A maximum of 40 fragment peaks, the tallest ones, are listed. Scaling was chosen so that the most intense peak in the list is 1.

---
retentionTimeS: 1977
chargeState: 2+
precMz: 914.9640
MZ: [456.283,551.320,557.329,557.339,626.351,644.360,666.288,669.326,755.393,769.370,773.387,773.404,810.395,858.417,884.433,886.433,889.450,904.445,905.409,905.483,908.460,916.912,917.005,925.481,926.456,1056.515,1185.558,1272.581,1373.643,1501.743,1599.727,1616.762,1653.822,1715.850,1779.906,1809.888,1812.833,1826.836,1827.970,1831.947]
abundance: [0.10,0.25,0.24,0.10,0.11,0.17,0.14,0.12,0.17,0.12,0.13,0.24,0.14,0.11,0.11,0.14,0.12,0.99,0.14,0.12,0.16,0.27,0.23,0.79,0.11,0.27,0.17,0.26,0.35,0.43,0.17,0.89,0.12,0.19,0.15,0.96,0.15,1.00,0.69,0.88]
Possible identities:
1. LVDKTSEMPNYYQLK, very high, 99%
Modifications: none
Assignments: 904.445 b8, 1616.762 y13, 925.481 y7, 1501.743 y12, 1373.643 y11, 1056.515 y8, 1272.581 y10, 551.320 y4, 557.329 b5, 773.404 b7, 1715.850 y14, 1599.727 y13-NH3, 644.360 b6, 755.393 b7-H2O, 1185.558 y9, 908.460 y7-NH3, 886.433 b8-H2O, 666.288 int. PNYYQ, 626.351 b6-H2O, 858.417 y14^2, 456.283 b4

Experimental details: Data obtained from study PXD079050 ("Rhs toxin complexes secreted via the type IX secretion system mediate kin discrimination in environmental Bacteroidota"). Species sampled: Chryseobacterium nematophagum. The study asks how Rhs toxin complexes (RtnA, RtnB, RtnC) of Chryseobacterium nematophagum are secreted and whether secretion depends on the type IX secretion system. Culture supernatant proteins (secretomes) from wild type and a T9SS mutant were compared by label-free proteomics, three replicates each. Sample details: material: culture supernatant (secreted proteins); time: overnight culture; extract: TCA precipitation. Proteins were proteolysed with trypsin. What were the spectra measured on? timsTOF HT.